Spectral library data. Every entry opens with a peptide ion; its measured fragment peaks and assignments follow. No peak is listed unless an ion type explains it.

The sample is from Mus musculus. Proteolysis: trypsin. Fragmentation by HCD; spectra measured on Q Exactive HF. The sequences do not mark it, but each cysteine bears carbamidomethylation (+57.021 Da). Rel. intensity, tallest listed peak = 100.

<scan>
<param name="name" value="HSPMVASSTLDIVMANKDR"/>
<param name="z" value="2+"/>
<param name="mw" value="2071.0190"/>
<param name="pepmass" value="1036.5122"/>
<mzs>175.119 197.102 201.105 225.098 229.099 328.167 486.235 534.246 552.253 603.323 605.282 623.289 734.355 833.423 924.469 946.514 1027.505 1061.516 1174.601 1275.656 1362.705 1449.725 1520.757 1619.859 1847.922</mzs>
<intensities>30 18 6 100 24 21 5 7 6 10 8 4 11 7 9 21 8 7 7 9 7 32 44 10 52</intensities>
<annotation>"y1" "a2" "internal PM-CO" "b2" "internal PM" "internal PMV" "internal PMVAS" "b5-H2O" "b5" "y5" "b6-H2O" "b6" "y6" "y7" "y17++" "y8" "parent-H2O++" "y9" "y10" "y11" "y12" "y13" "y14" "y15" "y17"</annotation>
</scan>
Confidence in the match: near certain

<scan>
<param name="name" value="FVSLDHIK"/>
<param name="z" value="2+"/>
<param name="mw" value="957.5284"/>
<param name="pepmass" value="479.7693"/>
<mzs>120.081 129.102 130.086 147.112 173.128 201.123 219.149 223.155 225.098 247.143 251.150 253.092 260.196 366.177 397.255 453.208 512.283 625.371 694.385 712.396 811.463</mzs>
<intensities>100 22 9 12 3 3 45 4 3 5 6 6 4 6 8 23 4 2 3 26 4</intensities>
<annotation>"imm(F)" "y1-H2O" "y1-NH3" "y1" "internal SL-CO" "internal SL" "a2" "internal HI-CO" "internal DH-CO" "b2" "internal HI" "internal DH" "y2" "internal LDH" "y3" "internal SLDH" "y4" "y5" "y6-H2O" "y6" "y7"</annotation>
</scan>
Confidence in the match: near certain

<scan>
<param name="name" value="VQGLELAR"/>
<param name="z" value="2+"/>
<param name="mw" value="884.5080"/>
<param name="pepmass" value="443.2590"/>
<mzs>143.117 158.092 171.112 175.118 185.128 186.087 200.138 211.107 215.138 228.133 229.130 243.133 246.155 282.143 285.154 300.154 342.212 359.239 384.720 413.237 470.269 488.282 601.366 623.339 641.365 658.386 768.437 769.417 786.444</mzs>
<intensities>28 8 16 35 2 3 3 16 4 15 6 7 10 5 5 13 7 20 19 2 5 20 8 2 2 100 2 20 13</intensities>
<annotation>"internal GL-CO" "y1-NH3" "internal GL" "y1" "internal LA" "internal QG" "a2" "b2-NH3" "internal LE-CO" "b2" "y2-NH3" "internal LE" "y2" "internal GLE-H2O" "b3" "internal GLE" "y3-NH3" "y3" "y7-H2O++" "internal GLEL" "y4-H2O" "y4" "y5" "b6-NH3" "y6-NH3" "y6" "y7-H2O" "y7-NH3" "y7"</annotation>
</scan>
Confidence in the match: near certain